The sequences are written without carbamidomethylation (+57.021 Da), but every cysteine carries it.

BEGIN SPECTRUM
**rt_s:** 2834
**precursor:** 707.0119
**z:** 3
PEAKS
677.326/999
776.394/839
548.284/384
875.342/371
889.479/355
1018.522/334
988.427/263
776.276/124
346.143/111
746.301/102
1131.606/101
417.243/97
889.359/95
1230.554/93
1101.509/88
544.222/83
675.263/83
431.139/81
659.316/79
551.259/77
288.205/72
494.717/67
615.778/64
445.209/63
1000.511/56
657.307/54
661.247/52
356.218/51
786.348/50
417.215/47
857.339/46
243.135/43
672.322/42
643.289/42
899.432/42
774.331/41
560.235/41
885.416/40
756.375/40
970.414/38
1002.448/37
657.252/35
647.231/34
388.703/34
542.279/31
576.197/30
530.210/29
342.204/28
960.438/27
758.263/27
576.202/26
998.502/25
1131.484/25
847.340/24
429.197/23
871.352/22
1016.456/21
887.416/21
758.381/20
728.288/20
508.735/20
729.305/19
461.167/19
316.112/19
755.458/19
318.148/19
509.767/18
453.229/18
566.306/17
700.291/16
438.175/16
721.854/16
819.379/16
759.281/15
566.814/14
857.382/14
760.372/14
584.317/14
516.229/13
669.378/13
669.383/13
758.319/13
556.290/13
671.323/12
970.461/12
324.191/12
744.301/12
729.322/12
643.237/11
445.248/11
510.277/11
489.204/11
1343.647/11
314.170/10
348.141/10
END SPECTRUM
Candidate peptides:
  VDMVDDAELLELVEMEIR (prob. 0.99)
Monoisotopic mass: 2118.0225 Da
Explained intensity: 76%
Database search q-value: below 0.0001
Observed mass: 2118.014 Da
Labelled peaks: int(EL) 243.135 | y2 288.205 | int(AEL) 314.170 | int(DAE) 316.112 | a3 318.148 | int(ELV-H2O) 324.191 | int(ELV) 342.204 | b3 346.143 | int(ELL) 356.218 | y6²⁺ 388.703 | a4 417.215 | y3 417.243 | int(DAEL) 429.197 | int(DDAE) 431.139 | b4 445.209 | y7²⁺ 445.248 | int(DMVD) 461.167 | y8²⁺ 509.767 | y4 548.284 | b5 560.235 | y9²⁺ 566.306 | b6-H2O 657.252 | y5-H2O 659.316 | b6 675.263 | y5 677.326 | b7-H2O 728.288 | b7 746.301 | y6-H2O 758.381 | y6 776.394 | b8-H2O 857.339 | b8 875.342 | y7 889.479 | a9 960.438 | b9-H2O 970.414 | b9 988.427 | y8-H2O 1000.511 | y8 1018.522 | b10 1101.509 | y9 1131.606 | b11 1230.554 | b12 1343.647

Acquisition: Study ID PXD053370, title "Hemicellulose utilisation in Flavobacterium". The analysed material came from Flavobacterium sp. F52. Sample conditions: strain: DSM2064 (UW101); material: whole cells; medium: minimal A medium with glucose. enzyme=trypsin. Run on Orbitrap Fusion.